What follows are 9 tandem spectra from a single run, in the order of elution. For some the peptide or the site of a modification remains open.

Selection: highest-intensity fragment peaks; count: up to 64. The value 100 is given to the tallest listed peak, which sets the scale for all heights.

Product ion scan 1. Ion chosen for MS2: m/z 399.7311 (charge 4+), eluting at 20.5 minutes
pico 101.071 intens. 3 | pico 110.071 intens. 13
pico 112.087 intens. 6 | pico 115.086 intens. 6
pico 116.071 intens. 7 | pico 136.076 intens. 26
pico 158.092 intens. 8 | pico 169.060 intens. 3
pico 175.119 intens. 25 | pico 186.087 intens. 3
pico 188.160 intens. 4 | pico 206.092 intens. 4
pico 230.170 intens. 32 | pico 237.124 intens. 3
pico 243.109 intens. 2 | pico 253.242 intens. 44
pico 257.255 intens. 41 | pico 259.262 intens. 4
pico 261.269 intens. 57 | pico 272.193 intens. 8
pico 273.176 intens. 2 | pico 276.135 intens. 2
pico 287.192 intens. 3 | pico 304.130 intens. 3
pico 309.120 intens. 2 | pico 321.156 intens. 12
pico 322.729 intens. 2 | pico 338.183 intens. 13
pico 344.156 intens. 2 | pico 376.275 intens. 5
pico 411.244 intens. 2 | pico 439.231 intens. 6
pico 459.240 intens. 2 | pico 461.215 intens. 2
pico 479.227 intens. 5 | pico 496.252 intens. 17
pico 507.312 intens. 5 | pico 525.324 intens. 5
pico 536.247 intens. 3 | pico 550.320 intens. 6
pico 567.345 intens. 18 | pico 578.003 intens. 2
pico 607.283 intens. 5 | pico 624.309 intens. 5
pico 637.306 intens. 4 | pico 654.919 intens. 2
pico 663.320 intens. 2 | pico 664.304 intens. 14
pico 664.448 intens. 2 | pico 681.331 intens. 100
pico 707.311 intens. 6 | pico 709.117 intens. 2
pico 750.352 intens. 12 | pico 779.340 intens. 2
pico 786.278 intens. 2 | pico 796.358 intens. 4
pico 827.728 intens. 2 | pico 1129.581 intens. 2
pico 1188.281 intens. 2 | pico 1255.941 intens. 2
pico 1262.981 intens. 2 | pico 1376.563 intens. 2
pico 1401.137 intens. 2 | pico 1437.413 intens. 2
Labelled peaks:
681.331 y6
230.170 whole tag
136.076 immonium Y
175.119 y1
496.252 y4
664.304 y6-NH3
338.183 y2
321.156 y2-NH3
158.092 y1-NH3
439.231 y3
112.087 immonium R-NH3
624.309 y5
607.283 y5-NH3
479.227 y4-NH3
796.358 y7
101.071 immonium Q
186.087 internal GQ
287.192 b1
243.109 internal GQG
663.320 y6-H2O
344.156 internal GQGT
779.340 y7-NH3
322.729 b2 2+
Potential peptides:
* [+229.1629]-GK[+229.1629]RN[+0.9840]GQGTYR: 90%

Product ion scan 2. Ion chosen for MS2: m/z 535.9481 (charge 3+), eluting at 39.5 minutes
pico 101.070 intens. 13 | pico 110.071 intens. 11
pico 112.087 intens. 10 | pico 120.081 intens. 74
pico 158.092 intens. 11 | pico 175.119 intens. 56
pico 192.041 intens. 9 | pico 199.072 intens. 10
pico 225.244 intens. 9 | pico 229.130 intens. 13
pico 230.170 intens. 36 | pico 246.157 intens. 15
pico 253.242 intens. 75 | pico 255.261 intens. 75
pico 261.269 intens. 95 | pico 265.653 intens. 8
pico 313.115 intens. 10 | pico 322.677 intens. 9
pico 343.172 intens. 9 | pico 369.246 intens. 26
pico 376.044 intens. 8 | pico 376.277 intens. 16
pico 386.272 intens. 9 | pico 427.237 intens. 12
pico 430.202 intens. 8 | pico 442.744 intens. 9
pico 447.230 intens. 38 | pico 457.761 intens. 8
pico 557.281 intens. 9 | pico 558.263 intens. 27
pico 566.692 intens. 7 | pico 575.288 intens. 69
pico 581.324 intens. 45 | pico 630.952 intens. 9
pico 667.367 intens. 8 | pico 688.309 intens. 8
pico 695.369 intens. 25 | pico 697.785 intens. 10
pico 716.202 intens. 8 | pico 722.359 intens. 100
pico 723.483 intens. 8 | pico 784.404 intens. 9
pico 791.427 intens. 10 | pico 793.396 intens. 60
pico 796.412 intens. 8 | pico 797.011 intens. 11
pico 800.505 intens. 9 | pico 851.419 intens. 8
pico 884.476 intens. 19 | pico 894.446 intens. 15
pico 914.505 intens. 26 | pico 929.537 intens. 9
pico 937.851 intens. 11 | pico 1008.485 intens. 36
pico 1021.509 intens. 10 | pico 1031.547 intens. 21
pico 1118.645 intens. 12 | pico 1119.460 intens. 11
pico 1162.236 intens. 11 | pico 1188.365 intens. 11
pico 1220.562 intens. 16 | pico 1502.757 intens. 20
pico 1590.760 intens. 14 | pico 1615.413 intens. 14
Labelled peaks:
722.359 y6
120.081 immonium F
575.288 y5
793.396 y7
175.119 y1
581.324 b3-NH3
447.230 y4
230.170 whole tag
1008.485 y9
558.263 y5-NH3
695.369 b4-NH3
1031.547 b7
884.476 b6
1220.562 y11
894.446 y8
246.157 y2
229.130 y2-NH3
101.070 immonium Q
158.092 y1-NH3
112.087 immonium R-NH3
386.272 b1
557.281 y5-H2O
442.744 b6 2+
343.172 y3-NH3
796.412 b5-NH3
430.202 y4-NH3
Potential peptides:
* [+229.1629]-RPDNTAFQSNAR: 99%

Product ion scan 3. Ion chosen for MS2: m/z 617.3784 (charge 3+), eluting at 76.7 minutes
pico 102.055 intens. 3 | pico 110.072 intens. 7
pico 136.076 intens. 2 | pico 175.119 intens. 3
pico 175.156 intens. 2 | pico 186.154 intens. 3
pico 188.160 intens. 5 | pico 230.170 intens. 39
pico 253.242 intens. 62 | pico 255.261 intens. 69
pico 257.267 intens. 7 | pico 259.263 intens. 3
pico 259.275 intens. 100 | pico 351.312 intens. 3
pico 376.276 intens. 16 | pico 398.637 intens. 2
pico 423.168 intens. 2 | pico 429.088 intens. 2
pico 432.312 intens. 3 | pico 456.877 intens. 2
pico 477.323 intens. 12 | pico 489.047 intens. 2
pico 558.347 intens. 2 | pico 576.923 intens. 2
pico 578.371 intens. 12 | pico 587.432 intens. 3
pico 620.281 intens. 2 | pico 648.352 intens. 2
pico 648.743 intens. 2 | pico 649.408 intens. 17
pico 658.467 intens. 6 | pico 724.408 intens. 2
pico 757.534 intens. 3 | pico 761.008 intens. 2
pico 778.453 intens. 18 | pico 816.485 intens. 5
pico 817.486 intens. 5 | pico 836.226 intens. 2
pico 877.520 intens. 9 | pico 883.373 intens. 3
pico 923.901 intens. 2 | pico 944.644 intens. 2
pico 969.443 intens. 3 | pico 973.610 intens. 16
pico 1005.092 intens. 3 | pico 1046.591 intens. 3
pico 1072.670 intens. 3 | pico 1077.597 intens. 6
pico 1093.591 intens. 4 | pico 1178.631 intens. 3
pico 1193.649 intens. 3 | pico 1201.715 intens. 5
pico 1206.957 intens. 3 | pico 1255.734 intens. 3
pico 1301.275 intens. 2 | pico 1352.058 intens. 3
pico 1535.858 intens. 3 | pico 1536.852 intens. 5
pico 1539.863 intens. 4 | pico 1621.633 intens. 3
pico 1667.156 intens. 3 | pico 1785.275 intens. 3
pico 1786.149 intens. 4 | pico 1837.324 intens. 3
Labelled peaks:
230.170 whole tag
778.453 y5
649.408 y4
973.610 b5
376.276 y1
477.323 y2
578.371 y3
877.520 y6
658.467 b2
1201.715 b7
1093.591 y8
587.432 b1
1072.670 b6
757.534 b3
1255.734 b8-NH3
102.055 immonium E
Potential peptides:
* [+229.1629]-K[+229.1629]AVTDVEATTK[+229.1629]: 99%

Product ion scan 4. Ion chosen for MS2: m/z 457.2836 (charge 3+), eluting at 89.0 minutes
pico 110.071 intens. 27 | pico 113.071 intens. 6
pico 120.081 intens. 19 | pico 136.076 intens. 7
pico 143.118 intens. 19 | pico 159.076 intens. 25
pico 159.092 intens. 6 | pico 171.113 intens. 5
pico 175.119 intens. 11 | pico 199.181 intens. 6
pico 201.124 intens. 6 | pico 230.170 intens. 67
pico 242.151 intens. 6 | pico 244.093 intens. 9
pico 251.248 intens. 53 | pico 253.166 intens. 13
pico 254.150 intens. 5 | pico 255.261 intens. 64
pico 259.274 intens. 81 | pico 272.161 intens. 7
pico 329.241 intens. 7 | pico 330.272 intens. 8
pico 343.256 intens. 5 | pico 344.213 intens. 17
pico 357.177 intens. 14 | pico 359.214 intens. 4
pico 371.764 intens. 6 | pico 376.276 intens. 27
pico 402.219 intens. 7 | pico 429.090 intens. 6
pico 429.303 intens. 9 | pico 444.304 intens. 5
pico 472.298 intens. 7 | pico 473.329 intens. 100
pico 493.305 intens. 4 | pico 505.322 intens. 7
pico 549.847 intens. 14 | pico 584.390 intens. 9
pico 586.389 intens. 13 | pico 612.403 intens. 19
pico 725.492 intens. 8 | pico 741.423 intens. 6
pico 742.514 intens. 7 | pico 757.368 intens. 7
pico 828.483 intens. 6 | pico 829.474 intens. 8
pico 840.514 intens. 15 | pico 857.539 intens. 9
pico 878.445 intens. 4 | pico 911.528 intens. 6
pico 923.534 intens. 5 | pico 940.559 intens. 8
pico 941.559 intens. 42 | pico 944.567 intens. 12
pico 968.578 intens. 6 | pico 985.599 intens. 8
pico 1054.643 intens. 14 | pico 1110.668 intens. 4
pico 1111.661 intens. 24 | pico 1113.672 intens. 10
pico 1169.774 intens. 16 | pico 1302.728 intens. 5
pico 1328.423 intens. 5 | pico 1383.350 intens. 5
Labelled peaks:
473.329 y2
230.170 whole tag
376.276 y1
159.076 b2
612.403 y3-NH3
840.514 y5-NH3
357.177 internal LQD
549.847 y7 2+
857.539 y5
725.492 y4-NH3
985.599 y6
742.514 y4
272.161 b3
968.578 y6-NH3
371.764 y4 2+
741.423 b7
254.150 b3-H2O
493.305 y6 2+
Potential peptides:
* TGILQDIRPK[+229.1629]: 99%

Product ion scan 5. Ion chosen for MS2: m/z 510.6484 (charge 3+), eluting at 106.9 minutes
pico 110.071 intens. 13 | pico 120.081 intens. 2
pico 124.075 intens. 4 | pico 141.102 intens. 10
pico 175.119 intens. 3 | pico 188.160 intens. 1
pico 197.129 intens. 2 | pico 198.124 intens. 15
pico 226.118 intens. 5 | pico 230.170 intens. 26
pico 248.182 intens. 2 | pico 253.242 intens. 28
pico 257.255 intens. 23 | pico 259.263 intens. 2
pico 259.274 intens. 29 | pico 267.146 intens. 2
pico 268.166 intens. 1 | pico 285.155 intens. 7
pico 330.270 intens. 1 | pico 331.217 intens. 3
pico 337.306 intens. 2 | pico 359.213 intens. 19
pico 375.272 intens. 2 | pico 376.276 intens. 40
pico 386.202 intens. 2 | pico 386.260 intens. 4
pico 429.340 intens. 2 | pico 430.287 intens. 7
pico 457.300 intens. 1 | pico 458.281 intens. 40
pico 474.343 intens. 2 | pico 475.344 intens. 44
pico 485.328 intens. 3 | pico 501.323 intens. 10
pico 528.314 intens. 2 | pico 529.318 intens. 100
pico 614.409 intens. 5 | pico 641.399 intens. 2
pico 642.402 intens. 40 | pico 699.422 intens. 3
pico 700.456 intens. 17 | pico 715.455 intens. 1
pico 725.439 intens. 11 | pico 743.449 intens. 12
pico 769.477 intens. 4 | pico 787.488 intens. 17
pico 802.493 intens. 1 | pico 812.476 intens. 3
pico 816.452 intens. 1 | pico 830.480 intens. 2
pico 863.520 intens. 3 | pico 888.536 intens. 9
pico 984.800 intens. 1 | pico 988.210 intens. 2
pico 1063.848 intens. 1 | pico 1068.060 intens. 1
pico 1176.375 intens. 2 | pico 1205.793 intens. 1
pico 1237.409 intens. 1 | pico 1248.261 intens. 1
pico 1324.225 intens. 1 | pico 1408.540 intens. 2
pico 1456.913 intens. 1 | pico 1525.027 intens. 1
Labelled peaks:
529.318 b3
475.344 y2
376.276 y1
642.402 b4
458.281 b2
230.170 whole tag
359.213 b1
787.488 y6
700.456 y5
743.449 b5
725.439 b5-H2O
888.536 y7
430.287 a2
614.409 a4
226.118 internal GS[-18.0106]V
769.477 y6-H2O
331.217 a1
812.476 b6-H2O
830.480 b6
528.314 y9-NH3 2+
268.166 internal S[-18.0106]VV
715.455 a5
Potential peptides:
* [+229.1629]-EVALTSGS[-18.0106]VVK[+229.1629]: 85%
* anything else: 15%

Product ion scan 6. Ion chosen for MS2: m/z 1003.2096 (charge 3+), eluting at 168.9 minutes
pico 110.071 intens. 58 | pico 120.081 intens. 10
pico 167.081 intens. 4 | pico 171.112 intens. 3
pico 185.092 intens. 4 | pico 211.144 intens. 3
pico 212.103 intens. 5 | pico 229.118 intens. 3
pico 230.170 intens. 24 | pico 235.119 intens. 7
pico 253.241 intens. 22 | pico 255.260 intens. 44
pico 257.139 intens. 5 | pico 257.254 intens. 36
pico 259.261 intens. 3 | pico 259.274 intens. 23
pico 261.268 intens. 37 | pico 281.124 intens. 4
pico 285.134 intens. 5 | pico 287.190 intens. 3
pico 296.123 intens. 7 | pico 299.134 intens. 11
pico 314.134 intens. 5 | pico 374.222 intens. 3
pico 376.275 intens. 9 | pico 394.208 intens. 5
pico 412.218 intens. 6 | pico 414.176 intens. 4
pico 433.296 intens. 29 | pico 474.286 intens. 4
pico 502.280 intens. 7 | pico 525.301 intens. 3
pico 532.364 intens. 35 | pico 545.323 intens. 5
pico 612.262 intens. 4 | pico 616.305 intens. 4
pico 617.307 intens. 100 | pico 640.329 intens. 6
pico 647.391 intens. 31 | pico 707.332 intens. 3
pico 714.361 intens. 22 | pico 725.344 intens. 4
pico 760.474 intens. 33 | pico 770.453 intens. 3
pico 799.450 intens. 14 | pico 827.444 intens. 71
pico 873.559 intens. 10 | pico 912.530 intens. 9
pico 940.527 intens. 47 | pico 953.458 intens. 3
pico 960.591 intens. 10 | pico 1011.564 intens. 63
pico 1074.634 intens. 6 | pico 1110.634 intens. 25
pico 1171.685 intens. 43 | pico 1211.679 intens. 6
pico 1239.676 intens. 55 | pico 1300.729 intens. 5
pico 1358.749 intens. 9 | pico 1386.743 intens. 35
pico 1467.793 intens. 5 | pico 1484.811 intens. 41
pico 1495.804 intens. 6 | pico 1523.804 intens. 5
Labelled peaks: -
Potential peptides: unassigned

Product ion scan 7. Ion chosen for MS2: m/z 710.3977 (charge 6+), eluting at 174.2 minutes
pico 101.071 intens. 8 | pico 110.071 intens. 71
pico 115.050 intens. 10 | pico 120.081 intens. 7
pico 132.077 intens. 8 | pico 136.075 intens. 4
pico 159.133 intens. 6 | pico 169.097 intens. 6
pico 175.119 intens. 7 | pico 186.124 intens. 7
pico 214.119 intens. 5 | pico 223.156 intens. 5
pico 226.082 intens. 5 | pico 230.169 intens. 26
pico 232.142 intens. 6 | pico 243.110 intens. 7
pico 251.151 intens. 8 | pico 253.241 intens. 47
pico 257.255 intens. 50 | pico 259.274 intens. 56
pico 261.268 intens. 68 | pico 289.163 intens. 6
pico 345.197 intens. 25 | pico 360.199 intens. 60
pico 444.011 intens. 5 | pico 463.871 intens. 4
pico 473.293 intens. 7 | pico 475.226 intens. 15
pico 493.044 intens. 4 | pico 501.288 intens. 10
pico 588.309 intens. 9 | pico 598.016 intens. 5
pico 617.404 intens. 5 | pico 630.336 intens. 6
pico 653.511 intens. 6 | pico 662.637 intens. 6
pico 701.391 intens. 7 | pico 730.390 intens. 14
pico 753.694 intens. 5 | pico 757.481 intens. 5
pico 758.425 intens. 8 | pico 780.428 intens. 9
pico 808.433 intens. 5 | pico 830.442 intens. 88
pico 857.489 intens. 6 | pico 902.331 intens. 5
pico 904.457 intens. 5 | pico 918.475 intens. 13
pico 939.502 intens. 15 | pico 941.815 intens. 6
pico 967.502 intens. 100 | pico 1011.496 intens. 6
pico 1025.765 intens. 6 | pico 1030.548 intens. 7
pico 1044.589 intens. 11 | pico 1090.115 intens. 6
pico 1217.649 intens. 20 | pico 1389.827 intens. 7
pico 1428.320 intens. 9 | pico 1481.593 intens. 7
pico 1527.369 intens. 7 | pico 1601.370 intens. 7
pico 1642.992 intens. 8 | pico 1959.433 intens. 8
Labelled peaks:
967.502 b7
830.442 b6
110.071 immonium H
360.199 y4
230.169 whole tag
345.197 b1
1217.649 b9
939.502 a7
475.226 y5
730.390 b11 2+
115.050 internal GG
501.288 b3
588.309 y6
251.151 internal HL
101.071 immonium Q
175.119 y1
243.110 internal QN
701.391 y7
1030.548 y10
473.293 a3
186.124 internal NV-CO
289.163 y3
232.142 y2
223.156 internal HL-CO
808.433 b13 2+
214.119 internal NV
Potential peptides:
* [+229.1629]-N[+0.9840]GVLTDHHLIEVGGQNVVGLK[+229.1629]DDK[+229.1629]ISEIIDAGGR: 90%

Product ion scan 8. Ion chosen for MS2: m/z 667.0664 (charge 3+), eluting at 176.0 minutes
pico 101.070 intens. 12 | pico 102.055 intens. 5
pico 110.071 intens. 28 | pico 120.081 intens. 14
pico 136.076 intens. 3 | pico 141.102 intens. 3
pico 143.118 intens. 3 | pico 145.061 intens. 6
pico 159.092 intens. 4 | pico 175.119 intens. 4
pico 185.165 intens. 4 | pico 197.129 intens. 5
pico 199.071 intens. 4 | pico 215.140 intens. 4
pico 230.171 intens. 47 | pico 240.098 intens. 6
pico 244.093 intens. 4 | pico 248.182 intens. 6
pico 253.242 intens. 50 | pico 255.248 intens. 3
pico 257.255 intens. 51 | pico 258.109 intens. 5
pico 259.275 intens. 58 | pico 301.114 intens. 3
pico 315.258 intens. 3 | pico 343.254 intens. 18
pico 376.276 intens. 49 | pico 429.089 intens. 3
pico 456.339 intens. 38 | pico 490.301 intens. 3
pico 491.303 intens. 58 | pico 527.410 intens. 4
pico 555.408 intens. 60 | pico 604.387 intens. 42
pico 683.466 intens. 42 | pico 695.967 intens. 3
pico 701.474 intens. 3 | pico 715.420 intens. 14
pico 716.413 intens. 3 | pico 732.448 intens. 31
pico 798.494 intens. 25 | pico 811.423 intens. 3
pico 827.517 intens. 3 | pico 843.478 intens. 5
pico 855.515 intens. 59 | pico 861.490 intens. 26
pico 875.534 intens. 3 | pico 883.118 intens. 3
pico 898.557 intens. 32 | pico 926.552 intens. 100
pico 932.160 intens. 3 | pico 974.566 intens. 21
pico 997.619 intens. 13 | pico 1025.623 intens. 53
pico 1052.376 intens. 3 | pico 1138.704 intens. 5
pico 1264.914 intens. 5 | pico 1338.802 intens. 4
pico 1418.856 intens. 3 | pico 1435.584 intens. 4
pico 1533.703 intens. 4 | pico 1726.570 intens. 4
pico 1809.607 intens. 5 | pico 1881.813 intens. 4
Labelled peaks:
926.552 b7
555.408 b3
855.515 b6
491.303 y2
1025.623 b8
376.276 y1
230.171 whole tag
604.387 y3
683.466 b4
456.339 b2
898.557 a7
732.448 y4
861.490 y5
798.494 b5
974.566 y6
343.254 b1
715.420 y4-NH3
101.070 immonium Q
240.098 internal EQ-H2O
102.055 immonium E
843.478 y5-H2O
1138.704 b9
258.109 internal EQ
244.093 internal QN[+0.9840]
527.410 a3
301.114 internal QN[+0.9840]G
315.258 a1
827.517 a6
Potential peptides:
* [+229.1629]-LLVQN[+0.9840]GAVIEQLDK[+229.1629]: 99%

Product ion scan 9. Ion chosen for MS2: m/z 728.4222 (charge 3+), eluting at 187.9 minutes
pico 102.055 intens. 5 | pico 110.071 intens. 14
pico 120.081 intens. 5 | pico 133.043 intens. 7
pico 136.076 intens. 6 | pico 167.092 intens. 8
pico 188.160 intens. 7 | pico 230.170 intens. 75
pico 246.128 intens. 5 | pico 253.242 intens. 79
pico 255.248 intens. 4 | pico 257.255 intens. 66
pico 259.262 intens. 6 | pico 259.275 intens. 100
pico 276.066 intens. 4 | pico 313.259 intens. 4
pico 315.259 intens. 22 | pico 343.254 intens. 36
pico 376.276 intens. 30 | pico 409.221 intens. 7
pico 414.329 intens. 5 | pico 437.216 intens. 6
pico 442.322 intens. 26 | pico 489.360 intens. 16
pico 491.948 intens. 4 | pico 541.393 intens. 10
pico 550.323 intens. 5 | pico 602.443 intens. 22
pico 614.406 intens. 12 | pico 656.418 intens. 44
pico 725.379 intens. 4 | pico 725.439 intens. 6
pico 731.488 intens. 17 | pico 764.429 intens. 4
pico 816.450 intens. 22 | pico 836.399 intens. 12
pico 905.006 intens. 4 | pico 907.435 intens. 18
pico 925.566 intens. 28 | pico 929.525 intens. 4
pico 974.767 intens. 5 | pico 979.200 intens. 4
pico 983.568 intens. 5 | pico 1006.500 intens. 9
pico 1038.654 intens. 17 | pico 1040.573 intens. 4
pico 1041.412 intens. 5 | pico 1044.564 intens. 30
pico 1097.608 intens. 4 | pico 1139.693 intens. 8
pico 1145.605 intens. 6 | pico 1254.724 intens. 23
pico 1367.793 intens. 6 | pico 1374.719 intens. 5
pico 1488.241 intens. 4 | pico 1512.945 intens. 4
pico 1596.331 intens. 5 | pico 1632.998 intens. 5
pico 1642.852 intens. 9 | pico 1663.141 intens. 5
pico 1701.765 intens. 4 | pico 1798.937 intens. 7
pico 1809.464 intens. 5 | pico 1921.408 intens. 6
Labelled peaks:
230.170 whole tag
656.418 b4
343.254 b1
1044.564 b7
376.276 y1
925.566 y5
442.322 b2
1254.724 y8
602.443 y3
315.259 a1
816.450 b5
731.488 y4
1038.654 y6
489.360 y2
110.071 immonium H
541.393 b3
1642.852 y11
1139.693 y7
133.043 immonium C(cam)
409.221 internal TIH[+57.0215]
1145.605 b8
437.216 internal IH[+57.0215]E
1367.793 y9
102.055 immonium E
414.329 a2
276.066 internal DC[+57.0215]
929.525 b6
764.429 y10 2+
Potential peptides:
* [+229.1629]-IVVDC[+57.0215]IDTIH[+57.0215]ELLK[+229.1629]: 75%
* anything else: 25%

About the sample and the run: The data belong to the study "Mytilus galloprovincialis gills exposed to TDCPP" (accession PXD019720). Organism of origin: Mytilus galloprovincialis. The sample was digested using trypsin. Which instrument? LTQ Orbitrap Elite.